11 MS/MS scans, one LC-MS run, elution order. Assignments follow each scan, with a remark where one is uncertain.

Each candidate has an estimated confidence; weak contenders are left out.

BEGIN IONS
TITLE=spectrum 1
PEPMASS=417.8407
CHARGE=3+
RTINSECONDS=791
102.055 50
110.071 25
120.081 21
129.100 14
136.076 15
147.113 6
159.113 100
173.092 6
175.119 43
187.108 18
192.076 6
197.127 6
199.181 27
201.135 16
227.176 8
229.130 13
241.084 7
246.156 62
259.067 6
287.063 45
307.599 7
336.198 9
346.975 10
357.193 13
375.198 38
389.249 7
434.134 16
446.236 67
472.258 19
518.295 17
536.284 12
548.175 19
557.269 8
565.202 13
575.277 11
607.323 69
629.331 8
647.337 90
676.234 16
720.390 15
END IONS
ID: C(mmts)HFNQEAEAR picked at isotope +1
How sure: 0.99
Chemical formula: C50H75N17O17S2
Cleavages seen: 8 of 9
Source protein: Zona pellucida sperm-binding protein 4-like (ZP4, A0AAD8CFI5)
Peaks accounted for:
175.12: y1
246.16: y2
375.20: y3
446.24: y4
575.28: y5
287.06: b2
434.13: b3
548.18: b4
676.23: b5
229.13: y2-17
557.27: y5-18
259.07: a2
102.06: imm E
110.07: imm H
120.08: imm F

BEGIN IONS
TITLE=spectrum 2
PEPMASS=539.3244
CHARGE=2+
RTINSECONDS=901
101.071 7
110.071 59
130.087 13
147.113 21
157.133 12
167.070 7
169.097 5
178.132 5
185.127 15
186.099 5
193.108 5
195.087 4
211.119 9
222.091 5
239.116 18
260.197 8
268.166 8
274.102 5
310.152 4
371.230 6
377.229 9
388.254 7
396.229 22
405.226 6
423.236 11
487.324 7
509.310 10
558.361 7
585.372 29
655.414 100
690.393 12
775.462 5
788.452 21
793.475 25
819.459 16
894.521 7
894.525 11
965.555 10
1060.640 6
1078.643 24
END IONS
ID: LATHPAVQLK
How sure: 0.99
Chemical formula: C49H84N14O13
Precursor mass error: +0.0 ppm
Cleavages seen: 7 of 9
Source protein: Vitellogenin-like (AOXY_G13922, A0AAD8G1Q3)
Peaks accounted for:
147.11: y1
260.20: y2
388.25: y3
487.32: y4
558.36: y5
655.41: y6
185.13: b2
423.24: b4
690.39: b7
130.09: y1-17
371.23: y3-17
268.17: b3-18
405.23: b4-18
157.13: a2
169.10: int. PA
211.12: int. TH-28
239.12: int. TH
310.15: int. ATH
509.31: int. PAVQL
101.07: imm Q
110.07: imm H

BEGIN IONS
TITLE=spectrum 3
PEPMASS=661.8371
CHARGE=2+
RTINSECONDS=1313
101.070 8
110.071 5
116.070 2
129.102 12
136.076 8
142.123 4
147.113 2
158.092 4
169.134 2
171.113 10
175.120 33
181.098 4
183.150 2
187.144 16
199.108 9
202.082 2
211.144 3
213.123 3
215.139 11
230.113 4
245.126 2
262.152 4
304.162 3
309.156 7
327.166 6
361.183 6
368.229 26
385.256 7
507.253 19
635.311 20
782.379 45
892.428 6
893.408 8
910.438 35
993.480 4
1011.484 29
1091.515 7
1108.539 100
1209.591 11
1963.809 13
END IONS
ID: ITPTQFQGTSN(deam)K
How sure: 0.85
Competing matches: something unlisted 0.15
Chemical formula: C57H91N15O21
Precursor mass error: +6.2 ppm
Cleavages seen: 8 of 11
Source protein: Zona pellucida sperm-binding protein 4 (ZP4, A0AAD8G097)
Peaks accounted for:
147.11: y1
507.25: y5
635.31: y6
782.38: y7
910.44: y8
1011.48: y9
1108.54: y10
1209.59: y11
215.14: b2
309.16: y6-18^2
892.43: y8-18
893.41: y8-17
993.48: y9-18
1091.52: y10-17
187.14: a2

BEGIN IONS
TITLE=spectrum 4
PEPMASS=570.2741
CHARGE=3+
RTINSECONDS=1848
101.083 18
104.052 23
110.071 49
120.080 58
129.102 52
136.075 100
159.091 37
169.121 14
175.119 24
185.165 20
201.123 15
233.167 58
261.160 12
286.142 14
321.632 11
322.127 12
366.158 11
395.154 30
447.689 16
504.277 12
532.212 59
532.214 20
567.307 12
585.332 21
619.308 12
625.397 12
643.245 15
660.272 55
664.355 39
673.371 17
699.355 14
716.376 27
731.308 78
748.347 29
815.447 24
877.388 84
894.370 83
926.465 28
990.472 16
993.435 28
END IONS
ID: KK(carb)DIGMVYAQHC(mmts)AR
How sure: 0.75
Competing matches: K(carb)KDIGMVYAQHC(mmts)AR 0.10; something unlisted 0.15
The peaks do not settle the modification site.
Source protein: Vitellogenin (EOD39_12989, A0A662YPP2)
Peaks accounted for for the leading candidate:
175.12: y1
395.15: y3
532.21: y4
660.27: y5
731.31: y6
366.16: y6^2
894.37: y7
447.69: y7^2
993.44: y8
585.33: b5
716.38: b6
815.45: b7
643.25: y5-17
322.13: y5-17^2
699.36: b6-17
286.14: int. DIG
104.05: imm M
110.07: imm H
136.08: imm Y

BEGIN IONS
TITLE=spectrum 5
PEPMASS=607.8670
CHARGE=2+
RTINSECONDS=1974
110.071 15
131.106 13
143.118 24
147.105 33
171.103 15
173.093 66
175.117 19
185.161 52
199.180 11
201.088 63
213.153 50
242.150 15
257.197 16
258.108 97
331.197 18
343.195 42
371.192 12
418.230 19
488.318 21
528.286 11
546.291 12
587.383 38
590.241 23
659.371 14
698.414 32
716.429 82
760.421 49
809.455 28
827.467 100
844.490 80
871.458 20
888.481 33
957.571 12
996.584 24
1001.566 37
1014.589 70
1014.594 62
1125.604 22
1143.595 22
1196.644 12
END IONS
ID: VLLQTIQSPSK picked at isotope +1
How sure: 0.90
Chemical formula: C54H96N14O17
Cleavages seen: 7 of 10
Source protein: Ferritin (FTH1, A0AAD8FS90)
Peaks accounted for:
331.20: y3
418.23: y4
546.29: y5
659.37: y6
760.42: y7
888.48: y8
1001.57: y9
528.29: y5-18
871.46: y8-17

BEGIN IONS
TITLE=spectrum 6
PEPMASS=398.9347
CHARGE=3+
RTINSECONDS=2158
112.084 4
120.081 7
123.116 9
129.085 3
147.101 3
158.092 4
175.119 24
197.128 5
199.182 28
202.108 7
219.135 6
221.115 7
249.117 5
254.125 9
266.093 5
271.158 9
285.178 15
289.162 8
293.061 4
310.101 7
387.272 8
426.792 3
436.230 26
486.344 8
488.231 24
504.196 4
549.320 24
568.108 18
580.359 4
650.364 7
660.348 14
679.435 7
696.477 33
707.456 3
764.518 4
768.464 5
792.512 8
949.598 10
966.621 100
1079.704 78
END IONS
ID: LINRPIVVLR picked at isotope +2
How sure: 0.99
Chemical formula: C55H101N17O12
Cleavages seen: 7 of 9
Peaks accounted for:
175.12: y1
387.27: y3
486.34: y4
696.48: y6
426.79: y7^2
966.62: y8
1079.70: y9
707.46: b6
158.09: y1-17
949.60: y8-17
199.18: a2

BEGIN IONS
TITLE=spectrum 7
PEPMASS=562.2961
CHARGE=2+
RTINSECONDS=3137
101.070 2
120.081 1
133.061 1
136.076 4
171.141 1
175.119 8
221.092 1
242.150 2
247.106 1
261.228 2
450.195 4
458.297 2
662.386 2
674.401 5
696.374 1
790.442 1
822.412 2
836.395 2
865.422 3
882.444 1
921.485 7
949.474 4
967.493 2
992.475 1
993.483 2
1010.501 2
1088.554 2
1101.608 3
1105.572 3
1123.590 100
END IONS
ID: IQADALMALR and a sodium ion in place of a proton (+21.982 Da), position not fixed by the fragments
How sure: 0.90
Peaks accounted for:
175.12: y1
674.40: y6
882.44: y8
1010.50: y9
242.15: b2
450.20: b4
836.40: b8
949.47: b9
865.42: y8-17
993.48: y9-17
921.49: a9
1123.59: parent
101.07: imm Q

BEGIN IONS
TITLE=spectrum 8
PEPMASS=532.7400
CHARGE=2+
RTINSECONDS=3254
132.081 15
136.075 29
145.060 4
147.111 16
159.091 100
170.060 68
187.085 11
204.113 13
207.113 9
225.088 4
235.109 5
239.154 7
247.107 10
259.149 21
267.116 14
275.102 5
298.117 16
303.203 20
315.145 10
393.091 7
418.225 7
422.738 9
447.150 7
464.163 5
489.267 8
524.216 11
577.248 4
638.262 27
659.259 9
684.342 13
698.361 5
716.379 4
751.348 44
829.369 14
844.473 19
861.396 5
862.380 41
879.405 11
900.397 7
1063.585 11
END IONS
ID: YAGISTC(mmts)FR picked at isotope +1
How sure: 0.60
Competing matches: something unlisted 0.40
Peaks accounted for:
659.26: y5
829.37: y7
900.40: y8
235.11: b2
207.11: a2
136.08: imm Y

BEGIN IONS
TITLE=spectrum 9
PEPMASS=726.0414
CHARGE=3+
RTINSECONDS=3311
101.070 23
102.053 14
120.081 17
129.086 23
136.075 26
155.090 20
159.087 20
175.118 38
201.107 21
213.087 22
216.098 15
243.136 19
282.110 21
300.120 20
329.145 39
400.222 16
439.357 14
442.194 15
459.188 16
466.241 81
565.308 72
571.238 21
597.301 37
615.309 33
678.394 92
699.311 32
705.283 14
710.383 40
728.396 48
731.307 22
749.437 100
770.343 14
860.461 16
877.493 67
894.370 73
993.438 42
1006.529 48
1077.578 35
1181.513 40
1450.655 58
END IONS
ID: SQGTQLIPDSAAEQALVYQR picked at isotope +1
How sure: 0.99
Chemical formula: C93H151N27O33
Cleavages seen: 11 of 19
Source protein: Glutathione S-transferase A (EOD39_0909, A0A444UK41)
Peaks accounted for:
175.12: y1
466.24: y3
565.31: y4
678.39: y5
749.44: y6
877.49: y7
1006.53: y8
1077.58: y9
216.10: b2
615.31: b6
728.40: b7
860.46: y7-17
597.30: b6-18
710.38: b7-18
213.09: int. PD
282.11: int. PDS-18
300.12: int. PDS
329.15: int. AEQ
400.22: int. GTQL
442.19: int. PDSAA
571.24: int. PDSAAE
101.07: imm Q
136.08: imm Y

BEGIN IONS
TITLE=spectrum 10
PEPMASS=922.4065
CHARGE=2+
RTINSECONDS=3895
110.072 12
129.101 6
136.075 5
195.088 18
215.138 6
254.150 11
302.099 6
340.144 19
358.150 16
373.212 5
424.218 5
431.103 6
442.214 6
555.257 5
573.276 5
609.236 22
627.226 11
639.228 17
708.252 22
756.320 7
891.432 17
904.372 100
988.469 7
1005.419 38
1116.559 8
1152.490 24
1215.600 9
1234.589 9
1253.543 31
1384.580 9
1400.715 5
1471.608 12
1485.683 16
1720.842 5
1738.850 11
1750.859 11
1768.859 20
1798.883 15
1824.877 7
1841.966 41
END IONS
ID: HGYPVFASDIFPESC(mmts)K picked at isotope +1
How sure: 0.70
Competing matches: something unlisted 0.30
Peaks accounted for:
609.24: y5
1485.68: y13
195.09: b2
358.15: b3
1234.59: b11
129.10: y1-18
340.14: b3-18
110.07: imm H
136.08: imm Y

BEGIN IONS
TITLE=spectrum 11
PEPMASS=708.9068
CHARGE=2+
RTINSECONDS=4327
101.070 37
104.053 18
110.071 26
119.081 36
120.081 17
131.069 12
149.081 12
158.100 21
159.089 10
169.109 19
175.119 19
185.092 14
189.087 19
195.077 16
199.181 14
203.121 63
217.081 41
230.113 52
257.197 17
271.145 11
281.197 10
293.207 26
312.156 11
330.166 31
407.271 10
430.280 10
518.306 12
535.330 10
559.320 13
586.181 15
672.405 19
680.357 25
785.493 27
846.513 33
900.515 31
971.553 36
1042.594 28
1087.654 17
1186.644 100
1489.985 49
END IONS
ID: SEILQTPIQLFK
How sure: 0.75
Competing matches: something unlisted 0.25
Peaks accounted for:
407.27: y3
535.33: y4
846.51: y7
1087.65: y9
217.08: b2
330.17: b3
518.31: y4-17
312.16: b3-18
189.09: a2
101.07: imm Q
120.08: imm F

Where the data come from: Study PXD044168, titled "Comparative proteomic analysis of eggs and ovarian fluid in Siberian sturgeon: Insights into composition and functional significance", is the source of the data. Organism: Acipenser baerii. Comparative proteomic study of eggs and ovarian fluid collected from the same five hormonally stimulated Siberian sturgeon females in the spawning season. The aim was to characterise the protein composition of both materials and identify differentially abundant proteins and their functions. Proteins were proteolysed with trypsin. The mass spectrometer was Orbitrap Exploris 480.